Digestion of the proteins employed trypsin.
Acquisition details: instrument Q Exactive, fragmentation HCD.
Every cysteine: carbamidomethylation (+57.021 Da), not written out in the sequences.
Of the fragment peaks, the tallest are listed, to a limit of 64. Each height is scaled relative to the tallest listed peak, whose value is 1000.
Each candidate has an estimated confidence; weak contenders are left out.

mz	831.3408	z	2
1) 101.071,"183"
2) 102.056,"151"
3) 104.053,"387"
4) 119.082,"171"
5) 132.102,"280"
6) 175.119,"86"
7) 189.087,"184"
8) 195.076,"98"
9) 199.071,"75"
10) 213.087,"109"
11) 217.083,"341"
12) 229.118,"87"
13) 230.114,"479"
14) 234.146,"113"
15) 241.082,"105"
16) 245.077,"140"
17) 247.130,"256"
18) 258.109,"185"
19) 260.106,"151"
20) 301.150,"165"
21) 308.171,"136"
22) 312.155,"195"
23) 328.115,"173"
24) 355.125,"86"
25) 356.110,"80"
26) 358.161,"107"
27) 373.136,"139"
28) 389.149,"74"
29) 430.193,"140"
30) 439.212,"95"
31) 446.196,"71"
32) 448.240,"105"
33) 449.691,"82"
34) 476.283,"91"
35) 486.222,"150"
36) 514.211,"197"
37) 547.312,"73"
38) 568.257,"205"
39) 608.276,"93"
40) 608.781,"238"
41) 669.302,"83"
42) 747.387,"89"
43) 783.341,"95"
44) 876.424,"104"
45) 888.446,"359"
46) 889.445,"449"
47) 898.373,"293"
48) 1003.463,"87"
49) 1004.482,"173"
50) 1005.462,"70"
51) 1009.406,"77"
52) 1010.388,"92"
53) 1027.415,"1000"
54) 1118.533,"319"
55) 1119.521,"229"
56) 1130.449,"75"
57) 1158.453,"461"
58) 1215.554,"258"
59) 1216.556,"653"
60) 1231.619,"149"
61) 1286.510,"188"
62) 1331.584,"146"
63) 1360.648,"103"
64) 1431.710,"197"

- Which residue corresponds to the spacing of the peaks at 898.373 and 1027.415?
  Here the gap is 129.042, a match for glutamate (E) with its residue mass of 129.043.

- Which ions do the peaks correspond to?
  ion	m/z
y1	132.10
y2	247.13
b3	308.17
b4	439.21
b5	568.26
b6	669.30
b7	783.34
b8	898.37
b8²⁺	449.69
b9	1027.42
b9²⁺	514.21
b10	1158.45
b11	1286.51
y2-H2O	229.12
y3-H2O	358.16
y4-H2O	486.22
b9-H2O	1009.41
b9-NH3	1010.39
int(QED-H2O)	355.13
int(QED)	373.14
int(EMQ)	389.15
imm(Q)	101.07
imm(E)	102.06
imm(M)	104.05

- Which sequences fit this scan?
  VAHMETNDEMQEDL [almost certain]
Likely also present: TQAEINQEAEVDVSK/2 at m/z 830.90, with b2 230.11, y2 234.15, b3 301.15, b4 430.19, y4 448.24, y5 547.31, y7 747.39, y10 1118.53, y11 1231.62